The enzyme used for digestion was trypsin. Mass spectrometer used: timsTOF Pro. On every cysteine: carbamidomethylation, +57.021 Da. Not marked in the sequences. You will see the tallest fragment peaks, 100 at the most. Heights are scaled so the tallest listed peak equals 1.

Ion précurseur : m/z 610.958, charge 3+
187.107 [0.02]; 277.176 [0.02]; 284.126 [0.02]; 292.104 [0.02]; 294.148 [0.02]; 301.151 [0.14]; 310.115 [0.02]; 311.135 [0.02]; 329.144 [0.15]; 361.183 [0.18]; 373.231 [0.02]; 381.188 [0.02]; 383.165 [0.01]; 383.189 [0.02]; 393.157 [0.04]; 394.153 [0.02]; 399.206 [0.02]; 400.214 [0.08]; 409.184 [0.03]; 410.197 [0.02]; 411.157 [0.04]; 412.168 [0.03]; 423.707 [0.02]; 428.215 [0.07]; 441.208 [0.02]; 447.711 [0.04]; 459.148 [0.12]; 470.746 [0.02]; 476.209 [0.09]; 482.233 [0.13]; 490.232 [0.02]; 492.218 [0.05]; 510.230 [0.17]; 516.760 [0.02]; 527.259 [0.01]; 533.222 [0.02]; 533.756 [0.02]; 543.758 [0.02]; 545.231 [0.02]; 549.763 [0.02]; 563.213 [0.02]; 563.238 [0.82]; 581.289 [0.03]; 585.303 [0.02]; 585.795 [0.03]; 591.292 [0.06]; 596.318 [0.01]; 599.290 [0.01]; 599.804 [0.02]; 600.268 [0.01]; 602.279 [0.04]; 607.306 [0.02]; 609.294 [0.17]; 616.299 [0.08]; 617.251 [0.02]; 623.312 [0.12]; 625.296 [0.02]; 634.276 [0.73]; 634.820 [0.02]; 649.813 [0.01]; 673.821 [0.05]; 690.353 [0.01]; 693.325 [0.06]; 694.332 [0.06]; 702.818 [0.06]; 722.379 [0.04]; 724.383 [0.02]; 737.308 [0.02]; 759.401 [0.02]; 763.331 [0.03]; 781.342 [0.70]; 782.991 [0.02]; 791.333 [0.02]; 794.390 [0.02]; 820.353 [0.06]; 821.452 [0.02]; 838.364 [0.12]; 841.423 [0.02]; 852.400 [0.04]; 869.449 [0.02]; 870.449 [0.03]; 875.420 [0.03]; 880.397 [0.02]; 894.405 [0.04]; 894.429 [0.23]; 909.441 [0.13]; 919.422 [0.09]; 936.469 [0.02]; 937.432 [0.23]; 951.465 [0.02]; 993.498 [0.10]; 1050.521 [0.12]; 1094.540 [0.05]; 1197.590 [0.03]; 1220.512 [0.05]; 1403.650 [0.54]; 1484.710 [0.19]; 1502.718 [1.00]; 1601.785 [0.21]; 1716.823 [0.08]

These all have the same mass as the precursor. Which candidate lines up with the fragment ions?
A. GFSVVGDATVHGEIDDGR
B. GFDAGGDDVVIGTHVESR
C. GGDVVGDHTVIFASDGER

Option C. b and y ion matches: 2 for A, 0 for B and 25 for C.

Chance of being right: 0.99
Peak labels:
| m/z | ion |
|---|---|
| 301.15 | a4+ |
| 310.12 | internal GDH |
| 311.14 | b4-H2O+ |
| 329.14 | b4+ |
| 361.18 | y3+ |
| 400.21 | a5+ |
| 409.18 | internal VGDH |
| 410.20 | b5-H2O+ |
| 428.22 | b5+ |
| 447.71 | y8++ |
| 476.21 | y4+ |
| 516.76 | b11-H2O++ |
| 545.23 | y5-H2O+ |
| 563.24 | y5+ |
| 599.29 | b12++ |
| 600.27 | b7+ |
| 607.31 | y11-H2O++ |
| 616.30 | y11++ |
| 617.25 | y6-NH3+ |
| 634.28 | y6+ |
| 634.82 | b13++ |
| 673.82 | y12++ |
| 693.33 | y13-H2O++ |
| 737.31 | b8+ |
| 763.33 | y7-H2O+ |
| 781.34 | y7+ |
| 820.35 | b9-H2O+ |
| 838.36 | b9+ |
| 894.43 | y8+ |
| 909.44 | a10+ |
| 919.42 | b10-H2O+ |
| 937.43 | b10+ |
| 993.50 | y9+ |
| 1050.52 | b11+ |
| 1094.54 | y10+ |
| 1197.59 | b12+ |
| 1403.65 | y13+ |
| 1484.71 | y14-H2O+ |
| 1502.72 | y14+ |
| 1601.79 | y15+ |
| 1716.82 | y16+ |